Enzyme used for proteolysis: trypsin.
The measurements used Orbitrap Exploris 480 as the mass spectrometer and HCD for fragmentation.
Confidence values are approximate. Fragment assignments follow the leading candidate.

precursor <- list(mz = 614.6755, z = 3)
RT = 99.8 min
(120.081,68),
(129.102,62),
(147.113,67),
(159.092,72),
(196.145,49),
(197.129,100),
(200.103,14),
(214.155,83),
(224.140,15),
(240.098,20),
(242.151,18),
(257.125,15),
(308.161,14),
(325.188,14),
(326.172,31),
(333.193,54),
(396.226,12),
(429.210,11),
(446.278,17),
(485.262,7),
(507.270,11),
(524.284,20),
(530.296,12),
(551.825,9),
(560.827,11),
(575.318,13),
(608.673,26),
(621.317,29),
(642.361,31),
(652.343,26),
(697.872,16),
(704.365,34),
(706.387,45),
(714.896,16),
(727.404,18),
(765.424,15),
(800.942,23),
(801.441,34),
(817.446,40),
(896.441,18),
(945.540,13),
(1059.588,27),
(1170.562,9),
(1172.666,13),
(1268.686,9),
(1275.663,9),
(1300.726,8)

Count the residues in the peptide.
15 residues long.

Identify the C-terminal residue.
It is lysine (K).

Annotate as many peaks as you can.
129.102 is y1-H2O; 147.113 is y1; 159.092 is Imm-W; 200.103 is internal AQ; 214.155 is a2; 224.140 is b2-H2O; 242.151 is b2; 257.125 is internal QQ; 325.188 is b3-H2O; 326.172 is b3-NH3; 333.193 is y2; 396.226 is b4-H2O; 429.210 is internal TAQQ; 446.278 is y3; 485.262 is internal LEEL; 524.284 is b5-H2O; 530.296 is y8(2+); 560.827 is b10-H2O(2+); 575.318 is y4; 608.673 is precursor-H2O(3+); 642.361 is y10-NH3(2+); 652.343 is b6-H2O; 704.365 is y5; 706.387 is y11-NH3(2+); 714.896 is y11(2+); 765.424 is b7-H2O; 800.942 is y13(2+); 801.441 is y13(2+) M+1; 817.446 is y6; 945.540 is y7; 1059.588 is y8; 1172.666 is y9; 1300.726 is y10

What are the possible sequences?
QITAQQINKLEELWK
Est. probability: 99%